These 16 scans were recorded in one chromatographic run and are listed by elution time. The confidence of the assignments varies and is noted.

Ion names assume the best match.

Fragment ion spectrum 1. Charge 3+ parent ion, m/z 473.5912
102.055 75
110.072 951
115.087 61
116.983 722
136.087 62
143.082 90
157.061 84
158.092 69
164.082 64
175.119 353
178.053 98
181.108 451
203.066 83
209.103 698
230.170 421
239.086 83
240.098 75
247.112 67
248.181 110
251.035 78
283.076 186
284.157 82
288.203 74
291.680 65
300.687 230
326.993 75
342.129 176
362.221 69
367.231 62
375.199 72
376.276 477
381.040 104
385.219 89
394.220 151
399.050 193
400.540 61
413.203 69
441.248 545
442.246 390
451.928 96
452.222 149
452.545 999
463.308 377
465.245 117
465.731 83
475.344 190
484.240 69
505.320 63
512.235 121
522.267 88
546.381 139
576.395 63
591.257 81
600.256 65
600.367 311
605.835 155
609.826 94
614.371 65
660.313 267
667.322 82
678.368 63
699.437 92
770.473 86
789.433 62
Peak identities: 110.072 -> immonium H | 209.103 -> b2+ | 376.276 -> y1+ | 181.108 -> a2+ | 230.170 -> cleaved tag | 463.308 -> y2+ | 600.367 -> y3+ | 300.687 -> y3++ | 342.129 -> internal PED | 605.835 -> y9++ | 512.235 -> internal PEDVA | 699.437 -> y4+ | 770.473 -> y5+ | 102.055 -> immonium E | 291.680 -> y3-H2O++
Plausible peptides:
- HAPEDVAVHSK(+229.16) (almost certain)
Mods: a TMT 6/10/11-plex tag on K11; Monoisotopic mass: 1417.7517 Da; Precursor error: +0.1 ppm

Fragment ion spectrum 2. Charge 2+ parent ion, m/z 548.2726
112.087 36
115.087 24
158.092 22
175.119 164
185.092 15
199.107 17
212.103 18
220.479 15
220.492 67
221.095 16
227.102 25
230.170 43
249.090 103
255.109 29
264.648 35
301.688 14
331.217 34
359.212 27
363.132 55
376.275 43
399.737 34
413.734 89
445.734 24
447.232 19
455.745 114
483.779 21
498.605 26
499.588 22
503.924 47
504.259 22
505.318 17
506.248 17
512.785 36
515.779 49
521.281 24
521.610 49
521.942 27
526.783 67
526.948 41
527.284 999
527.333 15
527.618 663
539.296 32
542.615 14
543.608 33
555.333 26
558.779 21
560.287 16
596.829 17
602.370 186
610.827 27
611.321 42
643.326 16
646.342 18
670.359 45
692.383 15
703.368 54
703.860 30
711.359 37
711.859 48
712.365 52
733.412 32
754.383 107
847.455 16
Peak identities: 602.370 -> y3+ | 249.090 -> b2+ | 363.132 -> b3+ | 230.170 -> cleaved tag | 376.275 -> y1+ | 733.412 -> y4+ | 505.318 -> y2+ | 847.455 -> y5+ | 221.095 -> a2+ | 185.092 -> b2-CH4SO+
Plausible peptides:
- M(+15.99)TNMPEK(+229.16) (more likely than not)

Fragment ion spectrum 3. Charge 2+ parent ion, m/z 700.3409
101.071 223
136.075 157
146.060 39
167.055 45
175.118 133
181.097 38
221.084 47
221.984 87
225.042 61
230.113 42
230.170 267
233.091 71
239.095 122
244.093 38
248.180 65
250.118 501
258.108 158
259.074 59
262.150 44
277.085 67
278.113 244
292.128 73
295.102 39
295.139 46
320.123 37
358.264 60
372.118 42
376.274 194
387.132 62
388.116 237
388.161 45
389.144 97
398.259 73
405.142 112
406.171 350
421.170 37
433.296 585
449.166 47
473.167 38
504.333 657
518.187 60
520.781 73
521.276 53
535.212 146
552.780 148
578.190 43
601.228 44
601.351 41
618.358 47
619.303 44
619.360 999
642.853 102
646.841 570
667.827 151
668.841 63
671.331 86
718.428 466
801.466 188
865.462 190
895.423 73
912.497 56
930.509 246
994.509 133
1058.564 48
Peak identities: 619.360 -> y4+ | 504.333 -> y3+ | 433.296 -> y2+ | 250.118 -> a2+ | 718.428 -> y5+ | 406.171 -> b3+ | 230.170 -> cleaved tag | 930.509 -> y7-CH4SO+ | 278.113 -> b2+ | 101.071 -> immonium Q | 376.274 -> y1+ | 865.462 -> y6+ | 801.466 -> y6-CH4SO+ | 258.108 -> internal QE | 136.075 -> immonium Y | 552.780 -> y8-H2O++ | 535.212 -> b4+ | 994.509 -> y7+ | 405.142 -> internal QEM(+15.99) | 389.144 -> b3-NH3+ | 292.128 -> internal YQ | 277.085 -> internal EM(+15.99) | 387.132 -> internal QEM(+15.99)-H2O | 358.264 -> y1-H2O+ | 518.187 -> b4-NH3+ | 259.074 -> internal EM(+15.99)-H2O | 1058.564 -> y8-CH4SO+ | 388.161 -> b3-H2O+ | 230.113 -> internal QE-CO | 601.351 -> y4-H2O+ | 244.093 -> internal DAG | 421.170 -> internal YQE
Plausible peptides:
- NYQEM(+15.99)VDAGK(+229.16) (almost certain)
Mods: oxidation on M5 and a TMT 6/10/11-plex tag on K10; Monoisotopic mass: 1398.6652 Da; Precursor error: +1.4 ppm

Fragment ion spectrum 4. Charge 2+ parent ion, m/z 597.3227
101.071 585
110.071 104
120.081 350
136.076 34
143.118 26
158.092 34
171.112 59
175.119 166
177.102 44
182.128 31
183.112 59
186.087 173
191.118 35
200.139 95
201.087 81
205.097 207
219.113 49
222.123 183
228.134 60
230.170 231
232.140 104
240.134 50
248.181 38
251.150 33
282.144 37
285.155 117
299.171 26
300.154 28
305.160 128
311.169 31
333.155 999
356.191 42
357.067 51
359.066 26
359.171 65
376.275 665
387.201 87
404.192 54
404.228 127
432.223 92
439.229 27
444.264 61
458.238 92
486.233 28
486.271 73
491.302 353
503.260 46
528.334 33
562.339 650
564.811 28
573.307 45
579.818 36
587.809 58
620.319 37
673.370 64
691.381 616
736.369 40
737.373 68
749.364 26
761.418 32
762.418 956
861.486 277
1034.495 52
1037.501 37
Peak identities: 333.155 -> b3+ | 762.418 -> y5+ | 376.275 -> y1+ | 562.339 -> y3+ | 691.381 -> y4+ | 101.071 -> immonium Q | 491.302 -> y2+ | 120.081 -> immonium F | 861.486 -> y6+ | 230.170 -> cleaved tag | 205.097 -> b2+ | 186.087 -> internal GQ | 305.160 -> a3+ | 404.228 -> a4+ | 285.155 -> internal GQV | 200.139 -> internal QV-CO | 432.223 -> b4+ | 201.087 -> internal AE | 486.271 -> y7-H2O++ | 673.370 -> y4-H2O+ | 228.134 -> internal QV | 171.112 -> internal VA | 503.260 -> b5+ | 177.102 -> a2+ | 356.191 -> internal GQVA | 282.144 -> internal VAE-H2O | 158.092 -> internal GQ-CO | 300.154 -> internal VAE | 486.233 -> b5-NH3+ | 299.171 -> internal QVA | 143.118 -> internal VA-CO
Plausible peptides:
- FGQVAEADK(+229.16) (almost certain)
Mods: a TMT 6/10/11-plex tag on K9; Monoisotopic mass: 1192.6291 Da; Precursor error: +1.5 ppm

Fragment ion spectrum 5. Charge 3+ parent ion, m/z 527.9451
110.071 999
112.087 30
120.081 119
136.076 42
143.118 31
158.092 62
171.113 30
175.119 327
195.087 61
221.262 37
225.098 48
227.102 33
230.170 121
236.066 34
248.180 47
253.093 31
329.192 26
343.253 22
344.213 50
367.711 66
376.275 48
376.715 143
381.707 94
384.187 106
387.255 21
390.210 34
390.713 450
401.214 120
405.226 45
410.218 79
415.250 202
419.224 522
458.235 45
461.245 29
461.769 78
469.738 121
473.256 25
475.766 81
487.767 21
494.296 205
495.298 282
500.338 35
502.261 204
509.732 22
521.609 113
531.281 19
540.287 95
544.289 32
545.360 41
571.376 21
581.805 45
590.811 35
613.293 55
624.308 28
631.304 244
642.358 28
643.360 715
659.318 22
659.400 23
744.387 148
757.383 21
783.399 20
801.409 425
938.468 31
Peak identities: 110.071 -> immonium H | 643.360 -> b4+ | 419.224 -> b6++ | 390.713 -> b5++ | 801.409 -> y7+ | 175.119 -> y1+ | 631.304 -> y5+ | 502.261 -> y4+ | 415.250 -> b2+ | 744.387 -> y6+ | 469.738 -> y8++ | 230.170 -> cleaved tag | 401.214 -> y3+ | 521.609 -> parent-H2O+++ | 384.187 -> y3-NH3+ | 540.287 -> b8++ | 381.707 -> b5-H2O++ | 475.766 -> b7++ | 410.218 -> b6-H2O++ | 158.092 -> y1-NH3+ | 195.087 -> internal HG | 613.293 -> y5-H2O+ | 344.213 -> b1+ | 225.098 -> internal DH-CO | 581.805 -> b9-H2O++ | 590.811 -> b9++ | 500.338 -> a3+ | 227.102 -> internal PE | 253.093 -> internal DH | 938.468 -> y8+ | 143.118 -> internal GL-CO | 171.113 -> internal GL | 112.087 -> immonium R-NH3 | 387.255 -> a2+ | 783.399 -> y7-H2O+ | 531.281 -> b8-H2O++
Plausible peptides:
- (+229.16)-NAIDHGLETPER via the M+1 peak (highly likely)
Mods: a TMT 6/10/11-plex tag on the N-terminus; Monoisotopic mass: 1579.8157 Da

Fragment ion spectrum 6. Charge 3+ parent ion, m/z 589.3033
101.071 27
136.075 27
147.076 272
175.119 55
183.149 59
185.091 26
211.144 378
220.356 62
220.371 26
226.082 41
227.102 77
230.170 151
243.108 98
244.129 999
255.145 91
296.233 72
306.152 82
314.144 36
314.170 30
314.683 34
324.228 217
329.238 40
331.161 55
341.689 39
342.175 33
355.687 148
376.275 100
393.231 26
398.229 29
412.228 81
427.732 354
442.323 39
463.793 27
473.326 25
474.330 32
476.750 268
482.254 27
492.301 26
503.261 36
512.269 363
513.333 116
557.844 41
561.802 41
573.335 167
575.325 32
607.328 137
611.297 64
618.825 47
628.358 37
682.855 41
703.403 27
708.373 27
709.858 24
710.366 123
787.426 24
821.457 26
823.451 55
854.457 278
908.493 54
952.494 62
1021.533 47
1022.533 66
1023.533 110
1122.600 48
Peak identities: 244.129 -> y2+ | 512.269 -> b7++ | 147.076 -> y1+ | 476.750 -> b6++ | 230.170 -> cleaved tag | 355.687 -> b4++ | 710.366 -> b4+ | 1023.533 -> b7+ | 243.108 -> internal NQ | 306.152 -> b3++ | 412.228 -> b5++ | 227.102 -> y2-NH3+ | 611.297 -> b3+ | 952.494 -> b6+ | 331.161 -> y3+ | 823.451 -> b5+ | 1122.600 -> b8+ | 618.825 -> b9++ | 561.802 -> b8++ | 682.855 -> b10++ | 314.144 -> internal NQA | 503.261 -> b7-H2O++ | 342.175 -> internal VNQ | 314.170 -> internal IEA | 482.254 -> b2+ | 101.071 -> immonium Q | 185.091 -> internal SP | 709.858 -> b11-NH3++
Plausible peptides:
- (+229.16)-DHEVIEAVNQASPQ (almost certain)
Mods: a TMT 6/10/11-plex tag on the N-terminus; Monoisotopic mass: 1764.8845 Da; Precursor error: +2.0 ppm

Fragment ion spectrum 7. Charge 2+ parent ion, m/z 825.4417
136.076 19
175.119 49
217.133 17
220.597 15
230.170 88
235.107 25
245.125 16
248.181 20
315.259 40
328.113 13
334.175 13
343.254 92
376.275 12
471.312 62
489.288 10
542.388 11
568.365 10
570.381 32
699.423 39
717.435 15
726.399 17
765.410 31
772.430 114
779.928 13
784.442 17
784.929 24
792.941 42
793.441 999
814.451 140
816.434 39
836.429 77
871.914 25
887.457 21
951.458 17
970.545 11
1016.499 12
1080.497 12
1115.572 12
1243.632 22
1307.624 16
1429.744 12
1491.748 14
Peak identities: 793.441 -> parent-CH4SO++ | 814.451 -> b5+ | 772.430 -> y8-CH4SO+ | 343.254 -> b1+ | 230.170 -> cleaved tag | 836.429 -> y8+ | 471.312 -> b2+ | 175.119 -> y1+ | 315.259 -> a1+ | 816.434 -> parent-H2O++ | 699.423 -> b4+ | 570.381 -> b3+ | 1243.632 -> y12-CH4SO+ | 887.457 -> y9-CH4SO+ | 951.458 -> y9+ | 245.125 -> y2-NH3+ | 1307.624 -> y12+ | 1080.497 -> y10+ | 1016.499 -> y10-CH4SO+ | 1115.572 -> y11-CH4SO+ | 542.388 -> a3+ | 970.545 -> b7+
Plausible peptides:
- (+229.16)-IQVEN(+0.98)GVSAM(+15.99)ISR (almost certain)
Mods: a TMT 6/10/11-plex tag on the N-terminus, deamidation on N5 and oxidation on M10; Monoisotopic mass: 1648.8657 Da; Precursor error: +1.9 ppm

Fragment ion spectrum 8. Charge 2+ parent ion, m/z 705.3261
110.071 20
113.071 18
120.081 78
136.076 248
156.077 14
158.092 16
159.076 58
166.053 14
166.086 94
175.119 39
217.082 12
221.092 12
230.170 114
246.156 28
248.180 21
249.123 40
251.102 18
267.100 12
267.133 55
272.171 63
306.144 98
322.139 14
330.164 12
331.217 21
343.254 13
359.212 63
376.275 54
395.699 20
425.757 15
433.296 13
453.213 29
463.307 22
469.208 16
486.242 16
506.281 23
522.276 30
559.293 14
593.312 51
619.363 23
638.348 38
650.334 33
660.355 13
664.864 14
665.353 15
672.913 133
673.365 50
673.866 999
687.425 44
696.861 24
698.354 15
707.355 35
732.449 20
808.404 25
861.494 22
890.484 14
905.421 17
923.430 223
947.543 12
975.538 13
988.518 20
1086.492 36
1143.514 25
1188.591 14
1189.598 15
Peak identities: 136.076 -> immonium Y | 923.430 -> b7+ | 230.170 -> cleaved tag | 306.144 -> y3-H2O+ | 166.086 -> y1+ | 120.081 -> immonium F | 359.212 -> b1+ | 267.133 -> y2+ | 593.312 -> b3+ | 249.123 -> y2-H2O+ | 1086.492 -> b8+ | 707.355 -> b5+ | 650.334 -> b4+ | 522.276 -> b2+ | 1143.514 -> b9+ | 808.404 -> b6+ | 331.217 -> a1+ | 905.421 -> b7-H2O+ | 469.208 -> y4-H2O+ | 322.139 -> internal YGT
Plausible peptides:
- (+229.16)-EYAGGTDYGTF (almost certain)
Mods: a TMT 6/10/11-plex tag on the N-terminus; Monoisotopic mass: 1408.6350 Da; Precursor error: +1.9 ppm

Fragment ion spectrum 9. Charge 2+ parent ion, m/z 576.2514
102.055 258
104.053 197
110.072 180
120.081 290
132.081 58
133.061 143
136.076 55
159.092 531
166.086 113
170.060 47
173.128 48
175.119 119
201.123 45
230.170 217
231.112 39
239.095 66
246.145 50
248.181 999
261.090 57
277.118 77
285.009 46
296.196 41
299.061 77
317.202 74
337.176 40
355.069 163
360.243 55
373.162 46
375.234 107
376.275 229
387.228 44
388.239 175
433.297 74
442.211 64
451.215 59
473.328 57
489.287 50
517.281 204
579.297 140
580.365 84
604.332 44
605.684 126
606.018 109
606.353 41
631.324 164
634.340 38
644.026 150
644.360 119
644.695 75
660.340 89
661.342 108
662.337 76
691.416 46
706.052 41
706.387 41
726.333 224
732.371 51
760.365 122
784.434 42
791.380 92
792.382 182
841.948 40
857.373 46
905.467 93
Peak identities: 120.081 -> immonium F | 102.055 -> immonium E | 726.333 -> b4+ | 230.170 -> cleaved tag | 104.053 -> immonium M | 579.297 -> b3+ | 166.086 -> y1+ | 277.118 -> y2-H2O+ | 662.337 -> b4-CH4SO+ | 136.076 -> immonium Y | 857.373 -> b5+
Plausible peptides:
- (+229.16)-YEGM(+15.99)MEF (about even)

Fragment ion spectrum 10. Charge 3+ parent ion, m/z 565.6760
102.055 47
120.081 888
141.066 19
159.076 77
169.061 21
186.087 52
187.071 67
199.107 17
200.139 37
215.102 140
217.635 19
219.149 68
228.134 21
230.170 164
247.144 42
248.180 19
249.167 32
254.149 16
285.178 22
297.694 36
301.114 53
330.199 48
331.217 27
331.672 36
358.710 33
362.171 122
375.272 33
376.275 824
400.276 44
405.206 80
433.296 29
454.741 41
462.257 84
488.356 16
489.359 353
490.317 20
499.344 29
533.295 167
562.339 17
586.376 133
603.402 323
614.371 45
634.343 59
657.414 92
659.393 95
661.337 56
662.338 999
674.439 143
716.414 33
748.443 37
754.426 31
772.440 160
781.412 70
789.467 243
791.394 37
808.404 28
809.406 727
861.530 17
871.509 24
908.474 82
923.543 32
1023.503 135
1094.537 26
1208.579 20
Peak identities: 376.275 -> y1+ | 230.170 -> cleaved tag | 659.393 -> y4+ | 330.199 -> y4++ | 102.055 -> immonium E | 400.276 -> b2+ | 923.543 -> b7+ | 433.296 -> y2+ | 562.339 -> y3+
Plausible peptides:
- (+229.16)-GLPPLSELPEGK(+229.16) (more likely than not)

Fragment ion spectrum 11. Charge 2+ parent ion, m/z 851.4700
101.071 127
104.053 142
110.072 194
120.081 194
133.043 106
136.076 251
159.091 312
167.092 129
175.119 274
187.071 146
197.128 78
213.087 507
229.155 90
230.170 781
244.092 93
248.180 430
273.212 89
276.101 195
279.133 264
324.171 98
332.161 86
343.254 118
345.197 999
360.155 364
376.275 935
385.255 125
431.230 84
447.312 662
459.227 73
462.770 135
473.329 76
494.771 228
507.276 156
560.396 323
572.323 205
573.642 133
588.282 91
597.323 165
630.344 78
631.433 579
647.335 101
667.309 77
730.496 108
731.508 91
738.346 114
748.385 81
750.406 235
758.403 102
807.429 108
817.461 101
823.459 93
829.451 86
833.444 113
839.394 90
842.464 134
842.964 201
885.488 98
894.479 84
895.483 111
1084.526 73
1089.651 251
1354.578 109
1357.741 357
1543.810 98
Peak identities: nothing assigned
Plausible peptides: unknown

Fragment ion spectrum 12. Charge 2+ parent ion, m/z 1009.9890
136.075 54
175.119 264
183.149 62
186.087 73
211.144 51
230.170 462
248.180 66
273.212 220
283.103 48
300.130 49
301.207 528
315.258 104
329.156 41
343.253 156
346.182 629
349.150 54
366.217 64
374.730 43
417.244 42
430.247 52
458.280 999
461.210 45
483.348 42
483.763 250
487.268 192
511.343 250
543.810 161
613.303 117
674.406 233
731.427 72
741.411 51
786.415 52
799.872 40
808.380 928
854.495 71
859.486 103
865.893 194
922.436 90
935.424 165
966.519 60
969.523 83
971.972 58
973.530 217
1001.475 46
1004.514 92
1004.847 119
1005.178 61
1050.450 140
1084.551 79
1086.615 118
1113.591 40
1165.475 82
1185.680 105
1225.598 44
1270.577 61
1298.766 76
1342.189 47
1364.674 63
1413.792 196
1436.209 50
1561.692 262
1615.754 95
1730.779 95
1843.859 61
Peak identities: 458.280 -> b2+ | 230.170 -> cleaved tag | 175.119 -> y1+ | 1561.692 -> y13+ | 935.424 -> y8+ | 343.253 -> b1+ | 1050.450 -> y9+ | 315.258 -> a1+ | 969.523 -> b6+ | 1165.475 -> y10+ | 1084.551 -> b7+ | 854.495 -> b5+ | 741.411 -> b4+ | 1001.475 -> parent-NH3++ | 417.244 -> y3+
Plausible peptides:
- (+229.16)-IDPWLN(+0.98)DGMNSEIER (almost certain)
Mods: a TMT 6/10/11-plex tag on the N-terminus and deamidation on N6; Monoisotopic mass: 2017.9618 Da; Precursor error: +0.8 ppm

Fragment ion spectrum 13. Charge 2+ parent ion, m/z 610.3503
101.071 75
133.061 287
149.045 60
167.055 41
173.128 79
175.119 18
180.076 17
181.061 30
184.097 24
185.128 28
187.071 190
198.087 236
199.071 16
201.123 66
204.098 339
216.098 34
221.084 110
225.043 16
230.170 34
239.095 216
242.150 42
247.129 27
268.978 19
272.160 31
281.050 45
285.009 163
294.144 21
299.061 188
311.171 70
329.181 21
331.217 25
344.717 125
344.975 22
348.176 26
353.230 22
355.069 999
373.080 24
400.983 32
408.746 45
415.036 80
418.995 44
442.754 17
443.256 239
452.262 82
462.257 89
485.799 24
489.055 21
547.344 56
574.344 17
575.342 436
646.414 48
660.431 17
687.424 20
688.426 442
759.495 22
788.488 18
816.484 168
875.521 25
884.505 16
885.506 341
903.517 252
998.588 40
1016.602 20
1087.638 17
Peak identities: 688.426 -> b4+ | 575.342 -> b3+ | 885.506 -> b6-H2O+ | 204.098 -> y2+ | 133.061 -> y1+ | 903.517 -> b6+ | 198.087 -> internal QS-H2O | 187.071 -> y2-NH3+ | 816.484 -> b5+ | 462.257 -> b2+ | 173.128 -> internal SI-CO | 101.071 -> immonium Q | 311.171 -> internal LQS-H2O | 201.123 -> internal SI | 547.344 -> a3+ | 242.150 -> internal LQ | 998.588 -> b7-H2O+ | 230.170 -> cleaved tag | 216.098 -> internal QS | 272.160 -> internal SIA | 185.128 -> internal IA | 875.521 -> a6+ | 331.217 -> b1+ | 329.181 -> internal LQS | 1016.602 -> b7+ | 788.488 -> a5+ | 660.431 -> a4+ | 1087.638 -> b8+
Plausible peptides:
- (+229.16)-TMLLQSIAN (almost certain)
Mods: a TMT 6/10/11-plex tag on the N-terminus; Monoisotopic mass: 1218.6845 Da; Precursor error: +1.3 ppm

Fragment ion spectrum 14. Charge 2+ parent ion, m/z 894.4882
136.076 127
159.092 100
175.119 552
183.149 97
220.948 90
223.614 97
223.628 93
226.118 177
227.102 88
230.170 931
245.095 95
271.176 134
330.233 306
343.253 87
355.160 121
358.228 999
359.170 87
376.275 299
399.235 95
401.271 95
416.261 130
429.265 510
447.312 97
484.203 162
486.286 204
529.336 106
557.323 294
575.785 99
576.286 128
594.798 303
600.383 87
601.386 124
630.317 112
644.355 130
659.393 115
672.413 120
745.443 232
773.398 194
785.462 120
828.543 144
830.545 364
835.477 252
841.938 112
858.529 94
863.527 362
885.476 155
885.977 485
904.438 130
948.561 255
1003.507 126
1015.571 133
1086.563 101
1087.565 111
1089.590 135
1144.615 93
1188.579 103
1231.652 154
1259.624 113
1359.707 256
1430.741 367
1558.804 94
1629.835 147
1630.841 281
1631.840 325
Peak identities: 358.228 -> b1+ | 230.170 -> cleaved tag | 175.119 -> y1+ | 429.265 -> b2+ | 885.977 -> parent-NH3++ | 1430.741 -> y15+ | 330.233 -> a1+ | 557.323 -> b4+ | 1359.707 -> y14+ | 486.286 -> b3+ | 773.398 -> b6+ | 885.476 -> parent-H2O++ | 1231.652 -> y12+ | 271.176 -> y2-NH3+ | 1015.571 -> y10+ | 416.261 -> y4+ | 644.355 -> b5+ | 904.438 -> b7+ | 1003.507 -> b8+ | 785.462 -> y8+ | 1259.624 -> b11+ | 1188.579 -> b10+ | 401.271 -> a2+ | 399.235 -> y4-NH3+ | 1144.615 -> y11+ | 600.383 -> y6+
Plausible peptides:
- (+229.16)-QAGASEMVNAALGALR (almost certain)
Mods: a TMT 6/10/11-plex tag on the N-terminus; Monoisotopic mass: 1786.9563 Da; Precursor error: +3.1 ppm

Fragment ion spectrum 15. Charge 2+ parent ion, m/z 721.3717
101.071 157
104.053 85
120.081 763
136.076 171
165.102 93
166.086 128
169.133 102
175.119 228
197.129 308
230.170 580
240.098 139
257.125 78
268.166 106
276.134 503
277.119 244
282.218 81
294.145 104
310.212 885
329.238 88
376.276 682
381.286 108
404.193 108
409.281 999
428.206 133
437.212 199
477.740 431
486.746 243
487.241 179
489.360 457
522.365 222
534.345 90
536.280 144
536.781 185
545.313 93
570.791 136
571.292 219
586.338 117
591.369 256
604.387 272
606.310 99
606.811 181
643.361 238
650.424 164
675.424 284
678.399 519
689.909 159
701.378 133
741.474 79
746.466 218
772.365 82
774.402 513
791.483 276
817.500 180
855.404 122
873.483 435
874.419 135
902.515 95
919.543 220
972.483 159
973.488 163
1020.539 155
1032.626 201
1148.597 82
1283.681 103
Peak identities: 120.081 -> immonium F | 230.170 -> cleaved tag | 774.402 -> b5+ | 276.134 -> y2-H2O+ | 277.119 -> y2-NH3+ | 643.361 -> b4+ | 101.071 -> immonium Q | 1020.539 -> b7+ | 166.086 -> y1+ | 586.338 -> b3+ | 404.193 -> y3-H2O+ | 294.145 -> y2+ | 104.053 -> immonium M | 1148.597 -> b8+
Plausible peptides:
- (+229.16)-QEVGMVFQQF (highly likely)
Mods: a TMT 6/10/11-plex tag on the N-terminus; Monoisotopic mass: 1440.7274 Da; Precursor error: +1.0 ppm

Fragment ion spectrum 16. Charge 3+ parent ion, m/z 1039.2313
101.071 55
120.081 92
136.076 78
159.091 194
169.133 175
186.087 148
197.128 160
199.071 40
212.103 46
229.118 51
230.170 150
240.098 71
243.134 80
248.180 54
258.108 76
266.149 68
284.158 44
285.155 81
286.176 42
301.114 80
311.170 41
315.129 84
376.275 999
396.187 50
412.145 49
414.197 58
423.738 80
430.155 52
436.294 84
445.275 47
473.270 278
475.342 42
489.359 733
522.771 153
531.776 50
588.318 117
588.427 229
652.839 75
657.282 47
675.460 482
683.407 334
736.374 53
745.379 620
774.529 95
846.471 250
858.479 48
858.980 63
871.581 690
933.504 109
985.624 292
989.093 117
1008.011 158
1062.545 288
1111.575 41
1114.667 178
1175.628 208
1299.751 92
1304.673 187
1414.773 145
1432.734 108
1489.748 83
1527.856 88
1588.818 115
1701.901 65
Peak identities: 376.275 -> y1+ | 489.359 -> y2+ | 871.581 -> y6+ | 675.460 -> y4+ | 683.407 -> b4+ | 985.624 -> y7+ | 1062.545 -> b7+ | 473.270 -> b2+ | 846.471 -> b5+ | 588.427 -> y3+ | 1175.628 -> b8+ | 159.091 -> immonium W | 1304.673 -> b9+ | 1114.667 -> y8+ | 169.133 -> internal PV-CO | 197.128 -> internal PV | 230.170 -> cleaved tag | 186.087 -> internal QG | 1414.773 -> y11+ | 1588.818 -> b12+ | 933.504 -> b6+ | 1432.734 -> b10+ | 774.529 -> y5+ | 1299.751 -> y10+ | 1527.856 -> y12+ | 436.294 -> y6++ | 315.129 -> internal EQG | 1489.748 -> b11+ | 285.155 -> internal QGV | 243.134 -> internal EL | 301.114 -> internal DGQ | 136.076 -> immonium Y | 258.108 -> internal EQ | 240.098 -> internal EQ-H2O | 266.149 -> internal PVS-H2O | 1701.901 -> b13+ | 414.197 -> internal EQGV | 101.071 -> immonium Q | 430.155 -> internal DGQE | 229.118 -> internal ID | 445.275 -> a2+ | 212.103 -> internal NP | 284.158 -> internal PVS | 286.176 -> internal VSV | 311.170 -> internal NPV
Plausible peptides:
- (+229.16)-GWPIYSELEQGVIDGQENPVSVIK(+229.16) (almost certain)
Mods: a TMT 6/10/11-plex tag on the N-terminus and a TMT 6/10/11-plex tag on K24; Monoisotopic mass: 3114.6643 Da; Precursor error: +2.5 ppm

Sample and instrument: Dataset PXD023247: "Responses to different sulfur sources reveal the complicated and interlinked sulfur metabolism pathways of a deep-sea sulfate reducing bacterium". Organism of origin: Oceanidesulfovibrio marinus. Experimental condition: run type: fraction series; strain: CS1; material: cells. Cleavage enzyme: trypsin. Peptides were fragmented with HCD and the spectra were recorded on Q Exactive Plus.